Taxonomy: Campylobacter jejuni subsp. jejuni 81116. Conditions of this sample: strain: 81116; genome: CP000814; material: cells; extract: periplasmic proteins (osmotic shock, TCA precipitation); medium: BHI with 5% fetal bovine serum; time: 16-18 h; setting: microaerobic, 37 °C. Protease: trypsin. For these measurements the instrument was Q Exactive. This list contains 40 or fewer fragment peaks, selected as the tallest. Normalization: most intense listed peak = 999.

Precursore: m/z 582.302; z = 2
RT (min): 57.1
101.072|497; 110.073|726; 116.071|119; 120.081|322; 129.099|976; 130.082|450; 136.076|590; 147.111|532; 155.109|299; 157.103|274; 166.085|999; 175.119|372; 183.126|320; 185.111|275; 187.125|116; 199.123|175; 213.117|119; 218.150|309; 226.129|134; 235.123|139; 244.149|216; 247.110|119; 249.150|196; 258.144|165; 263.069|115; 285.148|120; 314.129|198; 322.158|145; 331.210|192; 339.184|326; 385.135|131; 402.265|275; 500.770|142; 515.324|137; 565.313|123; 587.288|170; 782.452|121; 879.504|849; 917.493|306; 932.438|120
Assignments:
- y1 +K, 147.111
- y2 +A, 218.150
- y4 +AL, 402.265
- y9, 917.493
- b2 +VM[Oxidation], 247.110
Proposed sequence: VM[Oxidation]DDTAIALAK 0.90
Monoisotopic mass: 1162.5904 Da | Cleavages seen: 4 of 10 | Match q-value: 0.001 | Protein: Uridylate kinase (pyrH, A8FMY0) | Location: 195-205 | Neutral mass: 1162.589 Da